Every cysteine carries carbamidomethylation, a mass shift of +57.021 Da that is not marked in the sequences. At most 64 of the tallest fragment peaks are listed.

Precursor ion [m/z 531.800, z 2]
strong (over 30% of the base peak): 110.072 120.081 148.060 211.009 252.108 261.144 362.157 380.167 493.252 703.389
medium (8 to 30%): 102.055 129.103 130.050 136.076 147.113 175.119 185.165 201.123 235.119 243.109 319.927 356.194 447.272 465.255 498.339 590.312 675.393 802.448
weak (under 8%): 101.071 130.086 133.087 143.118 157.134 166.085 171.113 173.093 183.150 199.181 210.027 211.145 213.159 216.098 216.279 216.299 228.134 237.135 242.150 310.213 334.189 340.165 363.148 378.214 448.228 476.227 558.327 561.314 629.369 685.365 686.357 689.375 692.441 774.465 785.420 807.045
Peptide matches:
- HNQLPLVIE: 0.99
Modifications: none
Monoisotopic mass: 1061.5869 Da
Share of listed intensity explained: 59%
Cleavages seen: 6 of 8
Species: Mus musculus
Specificity: one end was not made by the enzyme
Residues whose order the peaks leave open: H1-N2, P5-L6
Peak annotations:
101.071 immonium Q
102.055 immonium E
110.072 immonium H
130.050 y1-H2O
148.060 y1
183.150 internal-LP-CO
185.165 internal-LV-CO
211.145 internal-LP
213.159 internal-LV
242.150 internal-QL
243.109 internal-NQ
252.108 b2
261.144 y2
310.213 internal-PLV
356.194 internal-NQL
362.157 b3-H2O
380.167 b3
465.255 a4
476.227 b4-NH3
493.252 b4
675.393 a6
686.357 b6-NH3
703.389 b6

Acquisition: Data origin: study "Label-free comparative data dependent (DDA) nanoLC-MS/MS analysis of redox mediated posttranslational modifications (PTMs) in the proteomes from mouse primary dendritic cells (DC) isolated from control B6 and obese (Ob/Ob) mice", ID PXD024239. Sampled organism(s): Mus musculus. The proteins had been digested by trypsin. For these measurements the instrument was Q Exactive HF.